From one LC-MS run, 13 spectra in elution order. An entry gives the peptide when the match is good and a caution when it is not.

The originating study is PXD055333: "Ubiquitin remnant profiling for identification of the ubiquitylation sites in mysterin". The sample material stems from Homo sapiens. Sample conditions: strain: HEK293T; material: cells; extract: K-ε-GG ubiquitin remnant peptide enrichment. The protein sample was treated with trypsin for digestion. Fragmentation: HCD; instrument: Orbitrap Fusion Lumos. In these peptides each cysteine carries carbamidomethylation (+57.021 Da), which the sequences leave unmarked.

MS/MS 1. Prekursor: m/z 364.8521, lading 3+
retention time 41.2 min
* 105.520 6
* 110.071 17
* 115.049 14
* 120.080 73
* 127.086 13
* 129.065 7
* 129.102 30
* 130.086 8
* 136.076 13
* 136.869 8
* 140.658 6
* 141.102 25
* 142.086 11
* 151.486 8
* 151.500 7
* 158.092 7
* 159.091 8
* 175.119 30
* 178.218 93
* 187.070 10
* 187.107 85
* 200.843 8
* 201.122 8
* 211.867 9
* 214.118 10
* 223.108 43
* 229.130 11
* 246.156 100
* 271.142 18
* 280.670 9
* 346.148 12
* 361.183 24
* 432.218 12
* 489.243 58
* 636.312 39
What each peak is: y1+ (175.119), y2+ (246.156), y3+ (361.183), y4+ (432.218), y5+ (489.243), y6+ (636.312), y1-NH3+ (158.092), y2-NH3+ (229.130), a2+ (187.107), internal GA (129.065), internal AD (187.070), imm(F) (120.080)
Peptide call: DVK[+114.0429]FGADAR
Confidence: 0.95
Calculated mass: 1091.5360 Da
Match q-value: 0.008
From protein: 60 kDa heat shock protein, mitochondrial (HSPD1, P10809)
Protein's organism: Homo sapiens
Order not shown by the fragments: D1-K3

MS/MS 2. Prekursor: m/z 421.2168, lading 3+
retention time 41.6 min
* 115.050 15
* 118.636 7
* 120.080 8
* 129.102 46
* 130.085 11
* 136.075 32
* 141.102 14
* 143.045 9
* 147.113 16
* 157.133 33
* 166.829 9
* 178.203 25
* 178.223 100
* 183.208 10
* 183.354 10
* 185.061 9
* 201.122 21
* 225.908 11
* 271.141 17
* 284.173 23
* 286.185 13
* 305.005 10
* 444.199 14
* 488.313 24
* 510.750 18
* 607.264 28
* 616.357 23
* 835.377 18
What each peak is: y1+ (147.113), y2+ (284.173), y3+ (444.199), y4+ (607.264), y6+ (835.377), y1-H2O+ (129.102), y1-NH3+ (130.085), a2+ (157.133), imm(Y) (136.075)
Peptide call: ALK[+114.0429]DLYCHK
Confidence: 0.95
Calculated mass: 1260.6285 Da
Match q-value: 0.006
Order not shown by the fragments: A1-K3, D4-L5

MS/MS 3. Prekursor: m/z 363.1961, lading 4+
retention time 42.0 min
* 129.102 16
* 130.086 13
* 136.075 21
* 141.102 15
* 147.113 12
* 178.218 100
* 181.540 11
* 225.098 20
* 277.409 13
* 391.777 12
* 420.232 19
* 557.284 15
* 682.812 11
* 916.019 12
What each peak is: y1+ (147.113), y3+ (420.232), y4+ (557.284), b2+ (225.098), y1-H2O+ (129.102), y1-NH3+ (130.086)
Peptide call: SHAK[+114.0429]EILHCLK
Confidence: 0.90
Calculated mass: 1448.7558 Da
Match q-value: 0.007
From protein: RNA cytosine C(5)-methyltransferase NSUN2 (NSUN2, Q08J23)
Protein's organism: Homo sapiens
Order not shown by the fragments: S1-H2, A3-L7, C9-L10

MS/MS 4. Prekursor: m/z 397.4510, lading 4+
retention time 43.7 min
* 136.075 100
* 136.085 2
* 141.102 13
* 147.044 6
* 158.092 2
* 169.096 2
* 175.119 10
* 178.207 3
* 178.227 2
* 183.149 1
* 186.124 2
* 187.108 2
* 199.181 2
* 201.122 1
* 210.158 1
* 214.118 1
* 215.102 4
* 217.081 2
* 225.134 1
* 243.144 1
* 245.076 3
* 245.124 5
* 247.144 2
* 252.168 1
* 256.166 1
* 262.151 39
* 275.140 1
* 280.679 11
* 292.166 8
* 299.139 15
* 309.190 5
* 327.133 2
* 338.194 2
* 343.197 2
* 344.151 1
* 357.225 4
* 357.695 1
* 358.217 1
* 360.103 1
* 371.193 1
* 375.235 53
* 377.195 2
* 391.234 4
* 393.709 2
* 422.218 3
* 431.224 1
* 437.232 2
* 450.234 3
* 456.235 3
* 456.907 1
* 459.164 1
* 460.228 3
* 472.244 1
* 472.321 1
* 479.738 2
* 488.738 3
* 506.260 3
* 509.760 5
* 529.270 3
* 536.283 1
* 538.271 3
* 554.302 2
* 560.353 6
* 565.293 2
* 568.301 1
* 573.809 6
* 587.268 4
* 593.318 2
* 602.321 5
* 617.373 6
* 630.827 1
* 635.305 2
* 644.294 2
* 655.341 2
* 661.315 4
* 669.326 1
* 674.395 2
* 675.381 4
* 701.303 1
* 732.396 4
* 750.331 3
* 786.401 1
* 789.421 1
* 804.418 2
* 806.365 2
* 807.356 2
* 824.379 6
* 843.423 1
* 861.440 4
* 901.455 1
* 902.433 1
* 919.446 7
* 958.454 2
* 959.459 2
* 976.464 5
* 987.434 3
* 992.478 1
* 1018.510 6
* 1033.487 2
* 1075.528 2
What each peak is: no ion series assigned
Peptide call: no confident match

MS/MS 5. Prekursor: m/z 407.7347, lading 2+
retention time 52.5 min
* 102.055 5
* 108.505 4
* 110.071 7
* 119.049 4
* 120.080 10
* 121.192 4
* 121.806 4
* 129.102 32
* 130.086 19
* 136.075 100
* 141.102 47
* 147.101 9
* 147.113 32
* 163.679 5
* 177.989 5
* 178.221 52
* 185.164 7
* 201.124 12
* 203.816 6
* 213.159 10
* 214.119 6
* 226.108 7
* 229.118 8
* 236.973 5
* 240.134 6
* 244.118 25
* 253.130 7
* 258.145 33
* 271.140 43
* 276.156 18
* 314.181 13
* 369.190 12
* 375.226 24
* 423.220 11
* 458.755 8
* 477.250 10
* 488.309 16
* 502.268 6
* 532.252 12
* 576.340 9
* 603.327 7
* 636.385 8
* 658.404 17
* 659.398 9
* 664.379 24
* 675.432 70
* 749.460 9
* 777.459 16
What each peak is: no ion series assigned
Peptide call: no confident match

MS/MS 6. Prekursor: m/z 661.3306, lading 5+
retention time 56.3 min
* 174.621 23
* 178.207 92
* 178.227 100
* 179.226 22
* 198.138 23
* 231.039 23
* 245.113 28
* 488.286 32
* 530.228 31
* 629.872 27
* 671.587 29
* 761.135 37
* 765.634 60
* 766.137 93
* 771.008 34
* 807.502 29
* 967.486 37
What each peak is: no ion series assigned
Peptide call: unidentified

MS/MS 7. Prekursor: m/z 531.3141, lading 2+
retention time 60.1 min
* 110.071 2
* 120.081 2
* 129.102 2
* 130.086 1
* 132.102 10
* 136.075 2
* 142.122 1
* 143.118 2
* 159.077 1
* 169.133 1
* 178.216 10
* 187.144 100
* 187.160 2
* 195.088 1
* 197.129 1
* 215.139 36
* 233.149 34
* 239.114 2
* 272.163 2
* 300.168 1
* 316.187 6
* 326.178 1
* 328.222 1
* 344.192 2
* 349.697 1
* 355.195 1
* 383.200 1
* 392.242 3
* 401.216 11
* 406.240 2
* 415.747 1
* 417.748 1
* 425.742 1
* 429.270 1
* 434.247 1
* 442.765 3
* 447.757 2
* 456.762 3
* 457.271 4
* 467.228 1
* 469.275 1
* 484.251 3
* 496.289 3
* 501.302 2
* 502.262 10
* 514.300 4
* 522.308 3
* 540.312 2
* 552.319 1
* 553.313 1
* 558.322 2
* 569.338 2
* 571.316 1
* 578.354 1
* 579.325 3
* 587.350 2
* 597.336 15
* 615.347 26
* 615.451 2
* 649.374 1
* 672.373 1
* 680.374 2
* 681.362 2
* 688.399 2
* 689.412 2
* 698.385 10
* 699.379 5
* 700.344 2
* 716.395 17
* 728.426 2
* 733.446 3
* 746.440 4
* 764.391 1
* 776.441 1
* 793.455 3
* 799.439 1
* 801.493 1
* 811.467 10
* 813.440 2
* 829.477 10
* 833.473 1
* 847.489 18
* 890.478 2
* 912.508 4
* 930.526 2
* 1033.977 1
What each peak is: no ion series assigned
Peptide call: no peptide assigned

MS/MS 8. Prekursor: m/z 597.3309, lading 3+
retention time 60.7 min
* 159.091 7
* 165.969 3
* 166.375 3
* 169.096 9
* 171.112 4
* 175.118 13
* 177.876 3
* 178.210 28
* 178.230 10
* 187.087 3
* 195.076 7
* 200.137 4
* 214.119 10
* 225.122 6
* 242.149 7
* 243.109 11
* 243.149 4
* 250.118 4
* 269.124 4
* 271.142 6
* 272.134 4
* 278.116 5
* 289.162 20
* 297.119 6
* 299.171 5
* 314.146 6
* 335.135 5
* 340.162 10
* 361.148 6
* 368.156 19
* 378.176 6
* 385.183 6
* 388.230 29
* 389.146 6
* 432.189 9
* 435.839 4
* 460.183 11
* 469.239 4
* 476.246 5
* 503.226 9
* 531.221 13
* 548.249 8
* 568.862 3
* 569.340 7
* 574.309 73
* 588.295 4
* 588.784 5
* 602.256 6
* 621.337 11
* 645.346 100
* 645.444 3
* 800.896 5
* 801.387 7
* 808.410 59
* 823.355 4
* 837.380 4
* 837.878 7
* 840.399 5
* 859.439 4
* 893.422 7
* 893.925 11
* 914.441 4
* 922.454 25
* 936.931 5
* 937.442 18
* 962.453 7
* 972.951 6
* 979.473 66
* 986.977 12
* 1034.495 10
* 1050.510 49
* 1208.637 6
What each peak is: no ion series assigned
Peptide call: unknown

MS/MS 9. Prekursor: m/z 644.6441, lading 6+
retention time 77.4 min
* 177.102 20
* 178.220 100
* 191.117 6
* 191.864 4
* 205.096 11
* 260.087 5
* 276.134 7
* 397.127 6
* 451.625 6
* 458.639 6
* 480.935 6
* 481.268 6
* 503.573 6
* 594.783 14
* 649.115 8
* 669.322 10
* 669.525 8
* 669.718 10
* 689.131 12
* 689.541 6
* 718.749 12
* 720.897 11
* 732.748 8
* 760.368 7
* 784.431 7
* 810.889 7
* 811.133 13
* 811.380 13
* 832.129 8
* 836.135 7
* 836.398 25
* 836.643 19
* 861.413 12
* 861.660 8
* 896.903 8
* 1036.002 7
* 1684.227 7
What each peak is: no ion series assigned
Peptide call: no reliable match

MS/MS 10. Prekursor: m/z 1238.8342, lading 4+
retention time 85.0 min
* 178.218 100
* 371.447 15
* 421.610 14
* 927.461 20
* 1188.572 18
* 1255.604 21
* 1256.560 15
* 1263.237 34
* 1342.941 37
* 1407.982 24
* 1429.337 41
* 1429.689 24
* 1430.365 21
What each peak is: no ion series assigned
Peptide call: not identified

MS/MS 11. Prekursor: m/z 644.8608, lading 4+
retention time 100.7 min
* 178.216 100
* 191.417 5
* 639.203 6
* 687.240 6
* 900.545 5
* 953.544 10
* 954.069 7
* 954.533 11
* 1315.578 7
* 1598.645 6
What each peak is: no ion series assigned
Peptide call: no reliable match

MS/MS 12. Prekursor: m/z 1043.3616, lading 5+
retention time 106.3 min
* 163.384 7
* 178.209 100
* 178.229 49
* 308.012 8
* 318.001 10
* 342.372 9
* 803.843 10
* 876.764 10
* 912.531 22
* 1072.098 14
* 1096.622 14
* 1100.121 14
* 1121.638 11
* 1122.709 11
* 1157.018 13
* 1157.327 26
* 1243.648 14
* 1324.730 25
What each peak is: no ion series assigned
Peptide call: no peptide assigned

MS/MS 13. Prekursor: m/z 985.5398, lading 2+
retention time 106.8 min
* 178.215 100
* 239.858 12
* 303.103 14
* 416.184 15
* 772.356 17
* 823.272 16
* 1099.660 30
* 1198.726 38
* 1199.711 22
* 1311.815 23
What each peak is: y9+ (1099.660), y10+ (1198.726), y11+ (1311.815), b2+ (303.103), b3+ (416.184), b6+ (772.356)
Peptide call: [+42.0106]-MELENIVANSLLLK[+114.0429]AR
Confidence: 0.90
Calculated mass: 1969.0666 Da
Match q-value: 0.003
From protein: G protein-coupled receptor kinase 4 (GRK4, P32298)
Protein's organism: Homo sapiens
Order not shown by the fragments: M1-E2, E4-N5, A8-R16